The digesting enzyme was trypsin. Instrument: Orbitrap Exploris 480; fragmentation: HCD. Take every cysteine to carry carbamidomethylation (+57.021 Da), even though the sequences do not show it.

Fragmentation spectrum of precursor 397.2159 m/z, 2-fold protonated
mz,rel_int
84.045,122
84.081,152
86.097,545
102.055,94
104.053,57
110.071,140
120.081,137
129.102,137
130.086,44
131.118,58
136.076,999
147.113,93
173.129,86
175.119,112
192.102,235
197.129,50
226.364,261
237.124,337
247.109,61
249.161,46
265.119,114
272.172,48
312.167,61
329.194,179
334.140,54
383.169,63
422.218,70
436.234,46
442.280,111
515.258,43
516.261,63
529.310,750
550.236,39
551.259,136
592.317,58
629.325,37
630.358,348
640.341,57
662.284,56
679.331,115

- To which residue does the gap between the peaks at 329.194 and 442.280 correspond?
  Peak-to-peak difference 113.086; matches leucine or isoleucine (L/I), residue mass 113.084.

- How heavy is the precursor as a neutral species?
  That works out to 792.417 Da: (m/z − 1.00728) × 2.

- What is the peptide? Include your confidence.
  1) YTSLGPR, probability 99%

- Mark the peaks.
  {"86.097": "imm. L/I", "136.076": "imm. Y", "175.119": "y1", "237.124": "a2", "247.109": "b2-H2O", "265.119": "b2", "272.172": "y2", "312.167": "y3-NH3", "329.194": "y3", "334.140": "b3-H2O", "442.280": "y4", "529.310": "y5", "630.358": "y6"}

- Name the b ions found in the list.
  b2.

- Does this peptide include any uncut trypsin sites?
  Missed sites: 0.